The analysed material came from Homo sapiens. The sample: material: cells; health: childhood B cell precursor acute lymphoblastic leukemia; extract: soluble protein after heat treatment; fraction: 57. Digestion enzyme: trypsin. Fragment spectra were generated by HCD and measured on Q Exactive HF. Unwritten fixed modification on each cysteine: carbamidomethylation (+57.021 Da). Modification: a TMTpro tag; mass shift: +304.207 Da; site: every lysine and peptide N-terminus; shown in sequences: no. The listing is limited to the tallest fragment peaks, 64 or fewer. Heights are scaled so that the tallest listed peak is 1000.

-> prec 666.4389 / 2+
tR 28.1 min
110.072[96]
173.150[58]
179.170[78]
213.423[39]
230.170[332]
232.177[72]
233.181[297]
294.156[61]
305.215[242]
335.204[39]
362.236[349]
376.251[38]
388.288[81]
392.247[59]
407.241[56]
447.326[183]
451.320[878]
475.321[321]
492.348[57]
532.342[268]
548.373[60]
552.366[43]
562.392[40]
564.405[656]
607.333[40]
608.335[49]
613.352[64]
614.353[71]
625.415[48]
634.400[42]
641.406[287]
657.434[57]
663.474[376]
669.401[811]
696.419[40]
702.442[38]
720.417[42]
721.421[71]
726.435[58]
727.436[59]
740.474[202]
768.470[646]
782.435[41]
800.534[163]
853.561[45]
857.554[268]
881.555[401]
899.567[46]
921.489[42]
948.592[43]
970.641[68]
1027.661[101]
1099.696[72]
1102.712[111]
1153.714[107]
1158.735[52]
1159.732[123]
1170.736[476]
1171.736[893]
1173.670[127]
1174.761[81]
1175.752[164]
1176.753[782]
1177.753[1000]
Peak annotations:
mz,ion
110.072,imm H
294.156,int. GHV
305.215,whole tag
335.204,b4++
362.236,b1
407.241,int. IGHV
447.326,a2
451.320,y1
475.321,b2
532.342,b3
564.405,y2
641.406,a4
657.434,precursor-H2O++
663.474,y3
669.401,b4
740.474,a5
768.470,b5
800.534,y4
853.561,a6
857.554,y5
881.555,b6
970.641,y6
Likeliest peptide: GIGHVIK
Estimated confidence: 99%
Modified residues: only the fixed ones; Calculated monoisotopic mass: 1330.8582 Da; Precursor error: +3.8 ppm; Explained intensity: 51%; Backbone bonds with an ion: 6 of 6; Observed mass: 1330.863 Da; Order not fixed by the main ion series: none